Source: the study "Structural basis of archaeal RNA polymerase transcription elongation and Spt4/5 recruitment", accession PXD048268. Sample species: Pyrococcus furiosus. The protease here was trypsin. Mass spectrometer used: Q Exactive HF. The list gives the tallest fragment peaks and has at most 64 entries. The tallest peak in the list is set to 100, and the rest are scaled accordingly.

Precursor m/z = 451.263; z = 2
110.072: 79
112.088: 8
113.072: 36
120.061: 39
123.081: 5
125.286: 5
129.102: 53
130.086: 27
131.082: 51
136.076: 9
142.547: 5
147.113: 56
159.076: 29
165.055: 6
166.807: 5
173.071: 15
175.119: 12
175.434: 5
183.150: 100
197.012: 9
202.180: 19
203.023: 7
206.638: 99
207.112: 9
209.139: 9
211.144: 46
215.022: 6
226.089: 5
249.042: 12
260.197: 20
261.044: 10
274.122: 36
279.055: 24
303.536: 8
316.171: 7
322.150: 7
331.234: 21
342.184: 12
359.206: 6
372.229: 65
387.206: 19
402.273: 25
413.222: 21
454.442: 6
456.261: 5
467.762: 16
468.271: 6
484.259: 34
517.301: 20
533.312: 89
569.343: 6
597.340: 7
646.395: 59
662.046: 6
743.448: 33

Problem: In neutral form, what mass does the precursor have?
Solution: 900.511 Da = 2 × (m/z − 1.00728).

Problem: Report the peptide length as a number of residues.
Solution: It contains 9 residues.

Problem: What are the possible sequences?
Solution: GTPLMAALK
Chance of being right: 0.99

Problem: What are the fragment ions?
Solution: 129.102 -> y1-H2O | 130.086 -> y1-NH3 | 131.082 -> a2 | 147.113 -> y1 | 159.076 -> b2 | 260.197 -> y2 | 274.122 -> int MAA | 316.171 -> int LMA | 331.234 -> y3 | 342.184 -> int PLM | 372.229 -> y7²⁺ | 387.206 -> int LMAA | 402.273 -> y4 | 413.222 -> int PLMA | 484.259 -> int PLMAA | 533.312 -> y5 | 597.340 -> int PLMAAL | 646.395 -> y6 | 743.448 -> y7

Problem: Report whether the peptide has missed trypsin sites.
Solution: No, none.

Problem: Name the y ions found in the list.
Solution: y1, y2, y3, y4, y5, y6 and y7.